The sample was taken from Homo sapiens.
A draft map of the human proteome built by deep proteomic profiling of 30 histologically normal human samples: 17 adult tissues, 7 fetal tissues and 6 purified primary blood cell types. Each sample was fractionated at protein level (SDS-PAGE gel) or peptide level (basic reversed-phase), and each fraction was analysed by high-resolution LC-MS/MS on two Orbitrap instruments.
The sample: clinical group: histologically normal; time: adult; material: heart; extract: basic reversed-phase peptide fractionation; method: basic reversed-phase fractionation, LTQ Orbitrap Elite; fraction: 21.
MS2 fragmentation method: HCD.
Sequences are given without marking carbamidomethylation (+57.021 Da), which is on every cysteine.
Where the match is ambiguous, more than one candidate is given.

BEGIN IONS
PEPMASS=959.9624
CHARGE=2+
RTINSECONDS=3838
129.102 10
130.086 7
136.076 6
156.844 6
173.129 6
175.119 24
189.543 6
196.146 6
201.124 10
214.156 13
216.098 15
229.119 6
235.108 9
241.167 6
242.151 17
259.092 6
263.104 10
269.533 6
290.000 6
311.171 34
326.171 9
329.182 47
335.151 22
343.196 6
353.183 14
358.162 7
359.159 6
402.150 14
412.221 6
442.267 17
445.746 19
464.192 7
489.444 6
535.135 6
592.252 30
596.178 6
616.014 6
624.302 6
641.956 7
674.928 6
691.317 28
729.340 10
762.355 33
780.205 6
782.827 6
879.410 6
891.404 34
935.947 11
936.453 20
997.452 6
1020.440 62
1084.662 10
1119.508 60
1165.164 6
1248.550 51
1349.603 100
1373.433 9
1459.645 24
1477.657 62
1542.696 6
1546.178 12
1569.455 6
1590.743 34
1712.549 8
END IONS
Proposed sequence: LSQLQTEVEEAVQECR
Estimated confidence: 0.99
Modified residues: only the fixed ones; Molecular formula: C78H131N23O31S; Mass error: +0.0 ppm; Source protein: Myosin-7 (MYH7, P12883); Species: Homo sapiens; Residues the ladder does not order: L1-S2
Fragment assignments: 1349.603: y11, 1477.657: y12, 1020.440: y8, 1119.508: y9, 1248.550: y10, 329.182: b3, 311.171: b3-H2O, 891.404: y7, 1590.743: y13, 762.355: y6, 592.252: y4, 691.317: y5, 175.119: y1, 1459.645: y12-H2O, 335.151: y2, 242.151: internal QL, 442.267: b4, 216.098: internal SQ, 214.156: internal QL-CO, 201.124: b2, 358.162: internal EVE, 464.192: y3, 343.196: internal LQT, 359.159: internal QTE, 259.092: internal EE, 173.129: a2, 229.119: internal EV